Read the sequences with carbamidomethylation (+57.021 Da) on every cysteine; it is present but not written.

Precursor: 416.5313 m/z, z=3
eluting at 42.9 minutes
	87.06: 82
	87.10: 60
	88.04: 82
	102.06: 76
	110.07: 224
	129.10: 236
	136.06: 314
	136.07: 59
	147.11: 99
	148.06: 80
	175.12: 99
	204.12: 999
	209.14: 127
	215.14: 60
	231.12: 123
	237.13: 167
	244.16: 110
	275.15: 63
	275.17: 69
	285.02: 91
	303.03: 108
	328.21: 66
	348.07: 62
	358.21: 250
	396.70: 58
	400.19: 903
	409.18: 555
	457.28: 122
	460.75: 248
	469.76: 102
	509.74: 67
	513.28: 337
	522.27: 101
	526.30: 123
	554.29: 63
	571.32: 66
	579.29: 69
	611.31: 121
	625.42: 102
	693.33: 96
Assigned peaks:
mz,ion
147.11,y1
275.17,y3
237.13,b2
409.18,b4
522.27,b5
579.29,b6
693.33,b7
396.70,b8^2
129.10,y1-H2O
358.21,y4-H3PO4
457.28,y5-H3PO4
571.32,y6-H3PO4
209.14,a2
87.06,immonium N
88.04,immonium D
110.07,immonium H
Top candidate: HVGDLGNVT[Phospho]AGK
Probability: 99%
Mods: phosphorylation on T9; Explained intensity: 35%; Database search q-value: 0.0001; Stretches of unproven order: H1-V2, G3-D4, A10-G11

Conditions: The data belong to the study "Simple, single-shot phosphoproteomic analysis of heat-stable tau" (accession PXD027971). The study's record names Macaca mulatta and Rattus norvegicus. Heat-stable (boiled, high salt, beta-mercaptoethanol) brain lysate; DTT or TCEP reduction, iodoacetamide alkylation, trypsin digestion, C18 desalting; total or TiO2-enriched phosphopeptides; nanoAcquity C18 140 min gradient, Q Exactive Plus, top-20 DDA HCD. Recorded for this sample: material: dorsolateral prefrontal cortex; time: 7 years of age; age group: young; extract: heat-stable fraction, TiO2 phosphopeptide enrichment. Protein cleavage by trypsin.